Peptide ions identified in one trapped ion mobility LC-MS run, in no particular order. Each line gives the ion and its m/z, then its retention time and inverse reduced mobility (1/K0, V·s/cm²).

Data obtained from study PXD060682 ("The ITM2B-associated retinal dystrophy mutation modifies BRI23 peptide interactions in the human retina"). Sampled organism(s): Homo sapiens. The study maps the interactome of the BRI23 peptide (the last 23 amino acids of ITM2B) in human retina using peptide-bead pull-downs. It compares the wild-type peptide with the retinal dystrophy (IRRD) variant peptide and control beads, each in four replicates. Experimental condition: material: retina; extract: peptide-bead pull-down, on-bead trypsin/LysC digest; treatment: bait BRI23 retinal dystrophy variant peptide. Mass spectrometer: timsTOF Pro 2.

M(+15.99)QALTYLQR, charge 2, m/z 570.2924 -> 1/K0 0.911, RT 25.2 min
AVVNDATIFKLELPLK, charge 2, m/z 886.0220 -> 1/K0 1.194, RT 39.8 min
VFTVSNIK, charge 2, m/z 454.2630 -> 1/K0 0.807, RT 20.1 min
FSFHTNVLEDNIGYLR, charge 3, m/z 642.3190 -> 1/K0 0.865, RT 35.9 min
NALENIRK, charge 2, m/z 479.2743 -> 1/K0 0.800, RT 9.9 min
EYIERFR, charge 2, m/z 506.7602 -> 1/K0 0.862, RT 16.7 min
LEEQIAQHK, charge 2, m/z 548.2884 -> 1/K0 0.870, RT 7.7 min
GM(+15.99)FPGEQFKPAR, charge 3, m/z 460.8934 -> 1/K0 0.793, RT 17.7 min
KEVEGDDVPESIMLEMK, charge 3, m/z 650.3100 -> 1/K0 0.941, RT 33.0 min
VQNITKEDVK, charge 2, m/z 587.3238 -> 1/K0 0.912, RT 7.8 min
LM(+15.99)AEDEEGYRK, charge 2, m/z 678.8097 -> 1/K0 0.954, RT 9.6 min
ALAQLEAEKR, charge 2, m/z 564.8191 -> 1/K0 0.923, RT 11.9 min
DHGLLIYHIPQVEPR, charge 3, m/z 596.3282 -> 1/K0 0.931, RT 31.7 min
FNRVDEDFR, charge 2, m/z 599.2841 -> 1/K0 0.926, RT 14.4 min
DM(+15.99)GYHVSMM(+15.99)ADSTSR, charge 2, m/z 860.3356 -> 1/K0 1.088, RT 21.1 min
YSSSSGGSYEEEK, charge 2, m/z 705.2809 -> 1/K0 0.958, RT 7.2 min
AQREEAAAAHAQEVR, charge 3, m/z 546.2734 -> 1/K0 0.859, RT 6.5 min
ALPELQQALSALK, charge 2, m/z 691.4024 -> 1/K0 1.014, RT 41.0 min
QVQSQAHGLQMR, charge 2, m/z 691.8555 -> 1/K0 1.012, RT 9.8 min
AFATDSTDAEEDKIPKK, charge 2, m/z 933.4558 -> 1/K0 1.177, RT 12.5 min
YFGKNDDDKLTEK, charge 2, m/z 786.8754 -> 1/K0 1.026, RT 10.3 min
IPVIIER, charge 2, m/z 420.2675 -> 1/K0 0.797, RT 22.8 min
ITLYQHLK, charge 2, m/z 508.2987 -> 1/K0 0.898, RT 16.7 min
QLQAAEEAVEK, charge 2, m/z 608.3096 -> 1/K0 0.908, RT 12.7 min
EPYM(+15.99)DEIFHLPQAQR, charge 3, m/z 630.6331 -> 1/K0 0.843, RT 36.5 min
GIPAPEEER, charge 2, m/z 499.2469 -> 1/K0 0.833, RT 11.2 min
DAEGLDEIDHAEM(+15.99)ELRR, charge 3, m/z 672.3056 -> 1/K0 0.922, RT 30.4 min
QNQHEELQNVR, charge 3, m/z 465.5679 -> 1/K0 0.788, RT 8.1 min
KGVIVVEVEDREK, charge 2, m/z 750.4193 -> 1/K0 1.049, RT 15.2 min
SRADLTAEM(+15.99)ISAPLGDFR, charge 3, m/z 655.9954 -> 1/K0 0.933, RT 36.3 min
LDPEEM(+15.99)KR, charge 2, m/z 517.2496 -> 1/K0 0.854, RT 9.7 min
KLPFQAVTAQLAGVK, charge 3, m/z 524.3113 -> 1/K0 0.757, RT 34.3 min
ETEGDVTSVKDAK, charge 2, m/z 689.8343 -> 1/K0 1.008, RT 7.6 min
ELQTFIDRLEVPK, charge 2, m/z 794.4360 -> 1/K0 1.086, RT 34.8 min
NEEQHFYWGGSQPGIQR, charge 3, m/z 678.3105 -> 1/K0 0.893, RT 24.1 min
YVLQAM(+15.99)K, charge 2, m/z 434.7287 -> 1/K0 0.785, RT 17.6 min
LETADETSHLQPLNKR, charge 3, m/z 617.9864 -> 1/K0 0.912, RT 14.0 min
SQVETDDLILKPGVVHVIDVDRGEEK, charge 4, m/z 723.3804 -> 1/K0 1.014, RT 31.8 min
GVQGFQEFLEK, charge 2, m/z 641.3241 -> 1/K0 0.945, RT 33.4 min
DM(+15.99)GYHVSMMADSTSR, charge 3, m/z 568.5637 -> 1/K0 0.855, RT 17.6 min
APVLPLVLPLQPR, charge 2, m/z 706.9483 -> 1/K0 1.062, RT 42.2 min
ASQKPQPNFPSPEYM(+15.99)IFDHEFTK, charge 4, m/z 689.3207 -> 1/K0 0.940, RT 36.0 min
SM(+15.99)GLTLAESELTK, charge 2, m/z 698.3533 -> 1/K0 0.995, RT 31.9 min
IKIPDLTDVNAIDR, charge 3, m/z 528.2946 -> 1/K0 0.789, RT 33.4 min
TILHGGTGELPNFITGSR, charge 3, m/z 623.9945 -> 1/K0 0.847, RT 32.4 min
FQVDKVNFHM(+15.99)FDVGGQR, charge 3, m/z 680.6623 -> 1/K0 0.876, RT 33.6 min
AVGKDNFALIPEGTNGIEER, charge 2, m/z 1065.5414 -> 1/K0 1.212, RT 29.5 min
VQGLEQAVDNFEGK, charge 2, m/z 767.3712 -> 1/K0 1.023, RT 31.0 min
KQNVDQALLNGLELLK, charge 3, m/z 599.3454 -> 1/K0 0.872, RT 40.7 min
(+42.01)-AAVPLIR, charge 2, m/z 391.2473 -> 1/K0 0.751, RT 18.3 min
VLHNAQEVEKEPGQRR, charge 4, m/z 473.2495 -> 1/K0 0.798, RT 6.7 min
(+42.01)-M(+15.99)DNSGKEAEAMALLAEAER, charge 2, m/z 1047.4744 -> 1/K0 1.218, RT 40.3 min
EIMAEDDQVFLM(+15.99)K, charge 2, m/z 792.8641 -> 1/K0 1.055, RT 33.5 min
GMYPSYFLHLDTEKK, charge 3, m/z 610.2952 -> 1/K0 0.870, RT 31.7 min
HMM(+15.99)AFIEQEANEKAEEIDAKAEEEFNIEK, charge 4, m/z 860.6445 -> 1/K0 1.083, RT 37.9 min
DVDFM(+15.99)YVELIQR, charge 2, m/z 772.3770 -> 1/K0 1.041, RT 38.0 min
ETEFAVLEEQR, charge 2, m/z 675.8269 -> 1/K0 0.993, RT 27.5 min
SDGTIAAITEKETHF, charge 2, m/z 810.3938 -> 1/K0 1.132, RT 28.0 min
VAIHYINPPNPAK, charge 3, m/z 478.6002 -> 1/K0 0.845, RT 19.8 min
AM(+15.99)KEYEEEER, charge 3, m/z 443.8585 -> 1/K0 0.774, RT 7.7 min